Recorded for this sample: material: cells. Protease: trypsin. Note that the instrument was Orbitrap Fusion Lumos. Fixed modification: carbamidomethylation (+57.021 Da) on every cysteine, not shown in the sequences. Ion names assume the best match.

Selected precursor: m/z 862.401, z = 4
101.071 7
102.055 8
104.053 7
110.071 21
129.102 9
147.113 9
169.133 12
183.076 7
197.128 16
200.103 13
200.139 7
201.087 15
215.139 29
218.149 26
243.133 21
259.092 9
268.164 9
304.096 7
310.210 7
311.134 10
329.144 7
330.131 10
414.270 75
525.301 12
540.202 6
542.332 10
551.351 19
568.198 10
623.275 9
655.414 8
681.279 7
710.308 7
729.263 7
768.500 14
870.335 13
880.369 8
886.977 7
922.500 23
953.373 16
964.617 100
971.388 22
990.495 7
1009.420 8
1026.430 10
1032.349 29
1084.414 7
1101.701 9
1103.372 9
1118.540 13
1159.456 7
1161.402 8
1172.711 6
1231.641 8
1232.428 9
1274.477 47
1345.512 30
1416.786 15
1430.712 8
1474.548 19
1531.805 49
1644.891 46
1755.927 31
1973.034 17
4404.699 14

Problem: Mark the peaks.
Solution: {"y9": 964.617, "y4": 414.270, "y14": 1531.805, "b12": 1274.477, "y15": 1644.891, "y16-NH3": 1755.927, "b13": 1345.512, "a2": 215.139, "y2": 218.149, "y17 2+": 922.500, "b9": 971.388, "imm(H)": 110.071, "b2": 243.133, "b14": 1474.548, "PVLLQ internal": 551.351, "y18": 1973.034, "b9-H2O": 953.373, "PV internal": 197.128, "y13": 1416.786, "AE internal": 201.087, "y7": 768.500, "AQ internal": 200.103, "b8": 870.335, "PV-CO internal": 169.133, "y5-NH3": 525.301, "EAQ-H2O internal": 311.134, "AEE internal": 330.131, "y5": 542.332, "y1": 147.113, "PVA internal": 268.164, "y1-H2O": 129.102, "b6": 623.275, "EE internal": 259.092, "imm(E)": 102.055, "y6": 655.414, "y2-H2O": 200.139, "MGD internal": 304.096, "imm(M)": 104.053, "EAQ internal": 329.144, "imm(Q)": 101.071, "b10-H2O": 1084.414, "b11": 1159.456, "AE-H2O internal": 183.076, "PVL internal": 310.210, "y16 2+": 886.977, "b7": 710.308, "y11": 1172.711}

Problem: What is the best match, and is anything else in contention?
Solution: {"LEGADHSCTMGDAEEAQIDDEAHPVLLQPVAK": "99%"}

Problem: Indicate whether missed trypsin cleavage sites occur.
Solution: No site was missed.

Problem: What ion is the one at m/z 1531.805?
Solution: At m/z 1531.805: y14, corresponding to the last 14 residues (DDEAHPVLLQPVAK), charge 1+.

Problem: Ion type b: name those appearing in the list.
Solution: b2, b6, b7, b8, b9, b11, b12, b13 and b14.

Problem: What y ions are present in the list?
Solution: y1, y2, y4, y5, y6, y7, y9, y11, y13, y14, y15, y16, y17 and y18.